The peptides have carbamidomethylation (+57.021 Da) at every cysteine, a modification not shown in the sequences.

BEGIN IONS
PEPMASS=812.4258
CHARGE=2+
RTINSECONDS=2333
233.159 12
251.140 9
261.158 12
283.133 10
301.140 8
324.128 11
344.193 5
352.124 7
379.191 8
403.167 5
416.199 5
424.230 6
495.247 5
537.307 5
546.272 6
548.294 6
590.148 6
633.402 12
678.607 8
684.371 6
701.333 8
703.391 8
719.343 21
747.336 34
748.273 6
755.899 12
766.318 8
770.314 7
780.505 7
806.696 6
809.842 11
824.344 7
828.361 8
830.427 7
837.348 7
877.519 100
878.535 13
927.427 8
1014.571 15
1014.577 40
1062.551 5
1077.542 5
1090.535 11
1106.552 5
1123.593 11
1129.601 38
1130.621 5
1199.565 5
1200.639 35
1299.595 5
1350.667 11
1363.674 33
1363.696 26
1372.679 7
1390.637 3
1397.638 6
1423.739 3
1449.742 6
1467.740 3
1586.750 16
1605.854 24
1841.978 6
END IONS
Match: LFYADHPFVFLVR
P(correct): 0.99
Mods: none; Chemical formula: C82H114N18O17; Theoretical neutral mass: 1622.8609 Da; Explained intensity: 54%; Source protein: Serpin H1 (Serpin H1, A0A5N4DP53); Residues: 381-393; Protein's organism: Camelus dromedarius; Precursor neutral mass: 1622.837 Da; Order not shown by the fragments: P7-F8, F10-L11
Assignments:
233.159  a2
261.158  b2
324.128  internal ADH
344.193  internal PFV
495.247  b4
633.402  y5
719.343  a6
747.336  b6
755.899  y12^2+
877.519  y7
878.535  y7 iso1
1014.577  y8
1090.535  b9
1129.601  y9
1130.621  y9 iso1
1200.639  y10
1350.667  b11
1363.696  y11
1449.742  b12

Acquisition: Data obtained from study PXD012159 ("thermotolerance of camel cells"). Organism: Camelus dromedarius. The sample: material: cells. Protein cleavage by trypsin. The mass spectrometer was TripleTOF 5600.